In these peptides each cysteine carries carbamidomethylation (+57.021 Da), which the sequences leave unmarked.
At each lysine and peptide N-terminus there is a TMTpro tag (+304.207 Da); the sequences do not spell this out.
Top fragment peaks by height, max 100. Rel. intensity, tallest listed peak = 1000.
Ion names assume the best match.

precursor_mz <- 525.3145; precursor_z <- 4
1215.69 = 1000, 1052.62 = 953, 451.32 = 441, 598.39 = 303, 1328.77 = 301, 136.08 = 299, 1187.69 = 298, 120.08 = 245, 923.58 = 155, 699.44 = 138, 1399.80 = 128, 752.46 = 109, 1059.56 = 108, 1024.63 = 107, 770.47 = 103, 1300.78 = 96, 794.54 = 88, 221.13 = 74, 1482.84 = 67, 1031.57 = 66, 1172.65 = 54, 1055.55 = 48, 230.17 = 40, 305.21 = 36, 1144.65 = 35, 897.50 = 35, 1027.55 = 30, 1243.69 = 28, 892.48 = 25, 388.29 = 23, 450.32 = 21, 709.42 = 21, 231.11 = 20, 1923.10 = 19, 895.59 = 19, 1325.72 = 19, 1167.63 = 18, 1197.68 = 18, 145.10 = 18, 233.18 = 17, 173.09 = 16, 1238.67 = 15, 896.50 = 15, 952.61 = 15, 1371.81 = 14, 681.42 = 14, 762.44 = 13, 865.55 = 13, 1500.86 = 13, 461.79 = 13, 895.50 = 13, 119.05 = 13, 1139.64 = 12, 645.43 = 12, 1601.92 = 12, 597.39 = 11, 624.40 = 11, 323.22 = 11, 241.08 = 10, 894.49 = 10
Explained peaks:
451.32  y1
598.39  y2
699.44  y3
770.47  y4
794.54  b2
923.58  b3
1052.62  b4
1215.69  b5
1328.77  b6
1399.80  b7
1500.86  b8
681.42  y3-H2O
752.46  y4-H2O
865.55  y5-H2O
1197.68  b5-H2O
1482.84  b8-H2O
895.59  a3
1024.63  a4
1187.69  a5
1300.78  a6
1371.81  a7
145.10  AT-CO internal
173.09  AT internal
120.08  imm. F
136.08  imm. Y
305.21  tag ion
Putative IDs:
  GKEEYIATFK (99%)
Formula: C79[13C]21H159N15[15N]6O26; Monoisotopic mass: 2097.2292 Da; Bond coverage: 8 of 9; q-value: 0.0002; Observed mass: 2097.229 Da; Order not shown by the fragments: G1-K2

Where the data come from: Taxon: Rattus norvegicus. Sample conditions: material: hippocampus; time: young adult (8 weeks old at start); tmt mix: ethanol gavage and water gavage rats; fraction: 9. Digestion: trypsin. Tandem mass spectra were obtained on Q Exactive HF.